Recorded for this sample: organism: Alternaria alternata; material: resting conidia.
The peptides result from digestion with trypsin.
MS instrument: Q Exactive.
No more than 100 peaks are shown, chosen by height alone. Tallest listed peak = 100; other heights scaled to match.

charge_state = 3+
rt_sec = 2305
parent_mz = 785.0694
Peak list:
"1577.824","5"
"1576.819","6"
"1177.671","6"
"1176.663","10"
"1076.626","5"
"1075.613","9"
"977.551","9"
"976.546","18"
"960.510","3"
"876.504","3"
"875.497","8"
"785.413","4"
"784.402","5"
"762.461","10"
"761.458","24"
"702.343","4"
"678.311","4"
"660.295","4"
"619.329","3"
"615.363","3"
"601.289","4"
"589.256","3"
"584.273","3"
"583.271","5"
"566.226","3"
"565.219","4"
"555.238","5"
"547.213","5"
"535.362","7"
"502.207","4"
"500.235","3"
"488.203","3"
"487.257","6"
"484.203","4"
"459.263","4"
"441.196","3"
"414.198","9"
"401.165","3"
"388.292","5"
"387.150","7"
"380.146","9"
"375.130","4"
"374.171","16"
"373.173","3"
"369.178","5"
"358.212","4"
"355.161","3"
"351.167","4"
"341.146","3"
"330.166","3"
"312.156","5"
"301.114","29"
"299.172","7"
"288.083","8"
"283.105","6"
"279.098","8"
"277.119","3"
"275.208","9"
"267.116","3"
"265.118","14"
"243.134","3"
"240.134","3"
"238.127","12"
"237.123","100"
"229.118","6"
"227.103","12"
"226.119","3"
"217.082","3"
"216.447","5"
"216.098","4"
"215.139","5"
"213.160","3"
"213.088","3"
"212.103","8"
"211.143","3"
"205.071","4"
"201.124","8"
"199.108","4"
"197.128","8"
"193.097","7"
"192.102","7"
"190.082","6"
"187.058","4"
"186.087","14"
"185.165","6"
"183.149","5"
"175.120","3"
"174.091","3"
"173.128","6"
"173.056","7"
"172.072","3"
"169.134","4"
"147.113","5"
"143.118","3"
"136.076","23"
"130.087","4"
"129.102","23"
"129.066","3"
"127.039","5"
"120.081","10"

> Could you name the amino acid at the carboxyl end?
K = lysine.

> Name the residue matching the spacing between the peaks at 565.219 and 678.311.
A gap of 113.092 fits leucine or isoleucine (L/I), residue mass 113.084.

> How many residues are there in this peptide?
The peptide has 21 residues.

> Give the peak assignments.
147.113	y1 +K
275.208	y2 +K
388.292	y3 +I
535.362	y4 +F
761.458	y6 +PE
875.497	y7 +N
976.546	y8 +T
1075.613	y9 +V
1176.663	y10 +T
1576.819	y14
265.118	b2 +TY
380.146	b3 +D
565.219	b5 +GQ
678.311	b6 +I
129.102	y1-H2O
130.087	y1-NH3
547.213	b5-H2O
660.295	b6-H2O
237.123	a2
173.056	int(DG)
173.128	int(TV-CO)
185.165	int(IV-CO)
186.087	int(GQ)
197.128	int(LT-H2O)
199.108	int(PE-CO)
201.124	int(TV)
212.103	int(NP)
213.160	int(IV)
215.139	int(LT)
216.098	int(TN)
227.103	int(PE)
229.118	int(DL)
277.119	int(EF)
279.098	int(YD)
288.083	int(GDD)
299.172	int(GQI)
301.114	int(DGQ)
312.156	int(DLT-H2O)
330.166	int(DLT)
341.146	int(NPE)
374.171	int(PEF)
387.150	int(VGDD)
401.165	int(GDDL)
414.198	int(DGQI)
487.257	int(PEFI)
120.081	imm F
136.076	imm Y
238.127	a2 iso1
762.461	y6 iso1
876.504	y7 iso1
977.551	y8 iso1
1177.671	y10 iso1
1577.824	y14 iso1

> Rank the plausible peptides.
TYDGQIVGDDLTVTNPEFIKK
Match probability: 0.99